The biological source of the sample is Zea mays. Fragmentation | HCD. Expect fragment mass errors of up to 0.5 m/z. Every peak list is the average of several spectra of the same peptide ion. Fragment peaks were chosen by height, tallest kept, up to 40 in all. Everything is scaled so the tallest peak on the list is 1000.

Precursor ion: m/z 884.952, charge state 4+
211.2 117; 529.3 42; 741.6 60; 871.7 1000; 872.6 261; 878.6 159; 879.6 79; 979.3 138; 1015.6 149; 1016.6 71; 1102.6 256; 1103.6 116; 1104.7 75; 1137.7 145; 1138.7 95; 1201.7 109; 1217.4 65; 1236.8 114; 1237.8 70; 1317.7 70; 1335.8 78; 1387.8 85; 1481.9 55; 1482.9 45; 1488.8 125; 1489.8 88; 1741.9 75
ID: MNPLVSVLHLYDVVNTPGVTADVSHMDTSAVVR 90%
Molecular formula: C154H250N42O49S2 | Calculated mass: 3535.7803 Da | Matched intensity: 69% | Bond coverage: 10 of 32 | Residues the ladder does not order: M1-L10, Y11-V13, N15-T16, P17-V19, A21-D22, M26-R33
Identified fragments:
211.2 117 "n/a"; 529.3 42 "n/a"; 741.6 60 "n/a"; 871.7 1000 "y17++"; 872.6 261 "n/a"; 878.6 159 "y8+"; 879.6 79 "y8+ M+1"; 979.3 138 "y19++"; 1015.6 149 "y9+"; 1016.6 71 "y9+ M+1"; 1102.6 256 "y10+"; 1103.6 116 "y10+ M+1"; 1104.7 75 "n/a"; 1137.7 145 "n/a"; 1138.7 95 "n/a"; 1201.7 109 "y11+"; 1217.4 65 "y23++"; 1236.8 114 "n/a"; 1237.8 70 "n/a"; 1317.7 70 "n/a"; 1335.8 78 "n/a"; 1387.8 85 "y13+"; 1481.9 55 "b13+"; 1482.9 45 "n/a"; 1488.8 125 "y14+"; 1489.8 88 "y14+ M+1"; 1741.9 75 "y17+"